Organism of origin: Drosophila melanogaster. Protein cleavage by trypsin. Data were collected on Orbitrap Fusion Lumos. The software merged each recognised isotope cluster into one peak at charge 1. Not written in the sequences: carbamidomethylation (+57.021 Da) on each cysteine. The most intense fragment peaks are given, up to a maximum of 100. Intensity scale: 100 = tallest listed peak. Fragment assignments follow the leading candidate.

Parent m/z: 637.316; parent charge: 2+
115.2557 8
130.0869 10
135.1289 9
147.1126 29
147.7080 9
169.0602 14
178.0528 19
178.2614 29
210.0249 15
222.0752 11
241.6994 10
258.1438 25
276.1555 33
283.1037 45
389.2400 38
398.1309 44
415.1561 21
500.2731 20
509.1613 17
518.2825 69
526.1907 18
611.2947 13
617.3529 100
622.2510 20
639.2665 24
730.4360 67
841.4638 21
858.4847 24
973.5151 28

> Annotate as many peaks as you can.
147.1126 y(1)
276.1555 y(2)
389.2400 y(3)
518.2825 y(4)
617.3529 y(5)
730.4360 y(6)
858.4847 y(7)
973.5151 y(8)
130.0869 y(1)-NH3
258.1438 y(2)-H2O
500.2731 y(4)-H2O
841.4638 y(7)-NH3
169.0602 b(2)-H2O
283.1037 b(3)-H2O
398.1309 b(4)-H2O
526.1907 b(5)-H2O
639.2665 b(6)-H2O
415.1561 int. GNDQ

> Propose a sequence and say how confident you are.
EGNDQIVEIEK [99%]